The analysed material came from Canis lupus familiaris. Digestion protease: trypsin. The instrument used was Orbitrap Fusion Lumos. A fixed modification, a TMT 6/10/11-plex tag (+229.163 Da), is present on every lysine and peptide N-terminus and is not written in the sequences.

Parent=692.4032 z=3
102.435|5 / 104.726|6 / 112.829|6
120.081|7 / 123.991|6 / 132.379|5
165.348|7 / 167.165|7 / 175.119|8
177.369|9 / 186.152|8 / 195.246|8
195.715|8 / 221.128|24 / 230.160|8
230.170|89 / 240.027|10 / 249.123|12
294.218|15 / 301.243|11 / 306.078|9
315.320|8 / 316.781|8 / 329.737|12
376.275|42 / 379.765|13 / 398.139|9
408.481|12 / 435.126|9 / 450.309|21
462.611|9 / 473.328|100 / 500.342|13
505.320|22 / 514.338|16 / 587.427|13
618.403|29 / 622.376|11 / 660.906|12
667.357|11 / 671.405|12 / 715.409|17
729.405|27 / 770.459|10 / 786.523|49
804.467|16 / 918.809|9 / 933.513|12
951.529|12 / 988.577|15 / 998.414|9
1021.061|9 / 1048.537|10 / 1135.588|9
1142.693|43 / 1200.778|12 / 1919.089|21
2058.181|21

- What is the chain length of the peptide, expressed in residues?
  Residue count: 12.

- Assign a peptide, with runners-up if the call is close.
    KAQLQDEGELEK (0.99)

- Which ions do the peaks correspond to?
  230.170 whole tag
294.218 b1^2+
329.737 b2^2+
376.275 y1
450.309 b4^2+
505.320 y2
514.338 b5^2+
587.427 b1
618.403 y3
729.405 b9^2+
786.523 b3
804.467 y5
933.513 y6
1048.537 y7
1142.693 b6

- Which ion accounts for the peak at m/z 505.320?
  The peak at m/z 505.320 is assigned to y2, which represents the last 2 residues (EK), charge 1+.

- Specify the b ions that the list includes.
  b1, b2, b3, b4, b5, b6 and b9.

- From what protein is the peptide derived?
  Cytochrome P450 4A37 (CYP4A37, A0A8I3P4E2), residues 271 to 282; number of other genes with the same peptide: 2.

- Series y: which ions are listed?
  y1, y2, y3, y5, y6 and y7.